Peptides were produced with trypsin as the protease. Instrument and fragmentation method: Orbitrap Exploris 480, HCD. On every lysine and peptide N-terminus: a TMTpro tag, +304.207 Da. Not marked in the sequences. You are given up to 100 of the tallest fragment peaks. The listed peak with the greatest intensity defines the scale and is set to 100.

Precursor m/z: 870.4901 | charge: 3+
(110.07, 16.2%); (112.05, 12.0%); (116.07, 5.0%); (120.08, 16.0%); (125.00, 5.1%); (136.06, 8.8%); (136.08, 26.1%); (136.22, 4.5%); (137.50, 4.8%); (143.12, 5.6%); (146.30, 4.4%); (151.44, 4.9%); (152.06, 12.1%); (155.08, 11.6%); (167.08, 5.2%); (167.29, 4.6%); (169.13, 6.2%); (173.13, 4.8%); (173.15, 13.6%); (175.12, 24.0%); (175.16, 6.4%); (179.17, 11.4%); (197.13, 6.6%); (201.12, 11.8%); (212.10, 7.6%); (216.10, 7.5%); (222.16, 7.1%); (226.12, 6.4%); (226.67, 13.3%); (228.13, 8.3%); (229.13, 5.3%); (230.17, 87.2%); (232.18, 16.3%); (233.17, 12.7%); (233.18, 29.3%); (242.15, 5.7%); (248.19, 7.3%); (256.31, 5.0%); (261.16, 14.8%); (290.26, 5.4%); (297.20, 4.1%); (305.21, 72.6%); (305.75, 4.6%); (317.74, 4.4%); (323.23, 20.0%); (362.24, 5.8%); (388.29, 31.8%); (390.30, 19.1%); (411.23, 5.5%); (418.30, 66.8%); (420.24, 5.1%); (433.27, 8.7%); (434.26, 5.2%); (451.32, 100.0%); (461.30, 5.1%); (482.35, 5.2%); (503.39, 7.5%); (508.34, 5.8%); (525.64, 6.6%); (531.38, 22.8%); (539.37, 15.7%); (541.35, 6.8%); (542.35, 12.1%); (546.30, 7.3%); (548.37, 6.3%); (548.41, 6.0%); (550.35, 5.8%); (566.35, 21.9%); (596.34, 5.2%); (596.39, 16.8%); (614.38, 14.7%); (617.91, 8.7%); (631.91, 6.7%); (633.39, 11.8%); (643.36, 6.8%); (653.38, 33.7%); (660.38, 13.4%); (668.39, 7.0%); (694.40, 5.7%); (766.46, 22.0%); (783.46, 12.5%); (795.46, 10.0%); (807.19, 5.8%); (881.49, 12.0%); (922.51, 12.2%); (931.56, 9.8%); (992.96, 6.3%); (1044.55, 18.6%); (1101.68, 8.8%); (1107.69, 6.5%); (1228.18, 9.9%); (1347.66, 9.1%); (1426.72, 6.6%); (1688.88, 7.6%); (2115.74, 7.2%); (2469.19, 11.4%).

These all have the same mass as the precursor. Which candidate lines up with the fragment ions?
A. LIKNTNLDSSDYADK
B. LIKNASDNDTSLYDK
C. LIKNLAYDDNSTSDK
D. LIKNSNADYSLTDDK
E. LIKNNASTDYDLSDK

Answer: E
b and y ions with a match: 6 for A, 6 for B, 7 for C, 6 for D and 15 for E.

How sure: 99%
Matched peaks:
* 451.32 = y(1)+
* 566.35 = y(2)+
* 653.38 = y(3)+
* 766.46 = y(4)+
* 881.49 = y(5)+
* 1044.55 = y(6)+
* 1347.66 = y(9)+
* 418.30 = b(1)+
* 531.38 = b(2)+
* 482.35 = b(3)++
* 539.37 = b(4)++
* 596.39 = b(5)++
* 631.91 = b(6)++
* 783.46 = b(9)++
* 922.51 = b(11)++
* 390.30 = a(1)+
* 503.39 = a(2)+
* 136.08 = Y immonium
* 305.21 = cleaved tag